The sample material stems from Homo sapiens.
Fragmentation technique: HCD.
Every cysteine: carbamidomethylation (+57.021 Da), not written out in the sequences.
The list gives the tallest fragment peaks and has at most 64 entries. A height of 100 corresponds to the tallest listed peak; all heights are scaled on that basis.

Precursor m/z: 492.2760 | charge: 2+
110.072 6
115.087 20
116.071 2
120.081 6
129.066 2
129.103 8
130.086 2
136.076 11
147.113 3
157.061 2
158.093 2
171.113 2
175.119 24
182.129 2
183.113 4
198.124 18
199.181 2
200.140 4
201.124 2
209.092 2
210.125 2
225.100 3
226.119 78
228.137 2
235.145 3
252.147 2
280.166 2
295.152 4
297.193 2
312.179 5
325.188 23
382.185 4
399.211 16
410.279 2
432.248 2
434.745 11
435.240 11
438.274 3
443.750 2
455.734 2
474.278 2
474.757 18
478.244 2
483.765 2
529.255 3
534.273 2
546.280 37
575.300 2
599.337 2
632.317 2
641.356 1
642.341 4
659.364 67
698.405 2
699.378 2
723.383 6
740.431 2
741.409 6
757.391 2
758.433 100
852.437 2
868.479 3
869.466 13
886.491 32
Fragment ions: 110.072 [Imm-H], 120.081 [Imm-F], 158.093 [y1-NH3], 175.119 [y1], 198.124 [a2], 200.140 [int QV-CO], 209.092 [b2-NH3], 225.100 [int SH], 226.119 [b2], 228.137 [int QV], 295.152 [y2-NH3], 297.193 [a3], 312.179 [y2], 325.188 [b3], 382.185 [y3-NH3], 399.211 [y3], 410.279 [a4], 434.745 [y7-H2O(2+)], 435.240 [y7-NH3(2+)], 438.274 [b4], 443.750 [y7(2+)], 483.765 [precursor-NH3(2+)], 529.255 [y4-NH3], 546.280 [y4], 641.356 [y5-H2O], 642.341 [y5-NH3], 659.364 [y5], 741.409 [y6-NH3], 758.433 [y6], 868.479 [y7-H2O], 869.466 [y7-NH3], 886.491 [y7]
Suggested sequence: PQVLFSHR (near certain)
Mods: none | Theoretical neutral mass: 982.5348 Da | Error: +2.6 ppm | Intensity explained: 81% | Neutral mass: 982.537 Da | Order taken from the database: none